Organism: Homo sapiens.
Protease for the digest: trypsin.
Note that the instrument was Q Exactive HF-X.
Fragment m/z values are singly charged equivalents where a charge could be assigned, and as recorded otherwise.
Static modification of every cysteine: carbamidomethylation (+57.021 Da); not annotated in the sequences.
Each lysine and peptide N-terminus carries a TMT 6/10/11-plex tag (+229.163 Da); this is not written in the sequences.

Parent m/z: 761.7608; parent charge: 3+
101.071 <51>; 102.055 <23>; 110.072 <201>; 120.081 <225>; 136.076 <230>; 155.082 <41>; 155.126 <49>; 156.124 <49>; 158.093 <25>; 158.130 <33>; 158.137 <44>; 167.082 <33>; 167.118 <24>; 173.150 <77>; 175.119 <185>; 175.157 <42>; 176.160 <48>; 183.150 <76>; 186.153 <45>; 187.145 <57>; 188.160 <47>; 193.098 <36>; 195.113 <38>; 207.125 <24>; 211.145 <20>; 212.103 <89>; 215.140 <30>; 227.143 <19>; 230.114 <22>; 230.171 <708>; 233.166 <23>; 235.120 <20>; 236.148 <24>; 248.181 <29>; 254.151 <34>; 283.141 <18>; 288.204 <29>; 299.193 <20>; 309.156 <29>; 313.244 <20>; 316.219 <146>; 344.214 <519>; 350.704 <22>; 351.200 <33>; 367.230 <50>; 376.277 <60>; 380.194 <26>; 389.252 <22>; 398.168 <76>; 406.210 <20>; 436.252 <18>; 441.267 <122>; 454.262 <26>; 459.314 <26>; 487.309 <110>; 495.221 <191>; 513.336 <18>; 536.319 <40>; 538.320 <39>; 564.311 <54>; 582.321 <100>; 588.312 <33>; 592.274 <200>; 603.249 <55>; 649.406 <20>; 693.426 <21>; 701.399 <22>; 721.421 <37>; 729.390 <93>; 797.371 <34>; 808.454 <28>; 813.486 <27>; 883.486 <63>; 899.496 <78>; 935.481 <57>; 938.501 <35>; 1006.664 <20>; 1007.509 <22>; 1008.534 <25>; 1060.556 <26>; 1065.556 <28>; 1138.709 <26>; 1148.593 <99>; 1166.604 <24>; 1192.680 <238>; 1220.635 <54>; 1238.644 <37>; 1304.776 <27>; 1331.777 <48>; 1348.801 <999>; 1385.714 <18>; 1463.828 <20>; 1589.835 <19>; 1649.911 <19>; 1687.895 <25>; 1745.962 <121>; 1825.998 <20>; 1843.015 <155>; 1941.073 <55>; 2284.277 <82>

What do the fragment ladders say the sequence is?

Precursor m/z 761.7608, charge 3+, neutral mass 2282.261 Da.

Reading from the C-terminal end, the y series starts at water plus a proton (19.018):
y1 175.119: +156.101 = R
y2 288.204: +113.085 = L/I
y3 389.252: +101.048 = T
y4 536.319: +147.067 = F
y5 649.406: +113.087 = L/I
y6 1006.664: +357.258 = K(+229.16)
y(n) 1348.801: +342.137 = a gap, not read here
y(n) 1463.828: +115.027 = D
y(n) 1745.962: +282.134 = a gap, not read here
y(n) 1843.015: +97.053 = P
Remaining mass between the last y ion and MH+: 440.25 = a mass that would fit N + P, after taking off the terminal +229.16

The b ladder begins at 1.007 (a proton) and is read from the N-terminus:
b1 344.214: +343.207 = N with the terminal +229.16
b2 441.267: +97.053 = P
b3 538.320: +97.053 = P
b(n) 935.481: +397.161 = a gap, not read here

These singly charged ions give only part of the sequence: NPP[282.134]D[342.137]KLFTLR. Any L could be I.

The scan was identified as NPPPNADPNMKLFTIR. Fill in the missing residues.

282.134: PNA, 282.133 by calculation
342.137: PNM, 342.136 by calculation
The whole peptide comes to 2282.261 Da, against 2282.261 measured.

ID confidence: confident
Fragment assignments: 1348.80: y9 | 230.17: intact tag | 344.21: b1 | 120.08: immonium F | 592.27: internal PPPNAD | 495.22: internal PPNAD | 175.12: y1 | 1843.02: y14 | 316.22: a1 | 441.27: b2 | 1745.96: y13 | 398.17: internal PNAD | 935.48: b7 | 1331.78: y9-17 | 536.32: y4 | 538.32: b3 | 309.16: internal PPN | 288.20: y2 | 813.49: internal PNMKL | 380.19: internal PPNA | 158.09: y1-17 | 389.25: y3 | 1006.66: y6 | 649.41: y5 | 1463.83: y10 | 1826.00: y14-17 | 406.21: internal PPPN | 283.14: internal PNA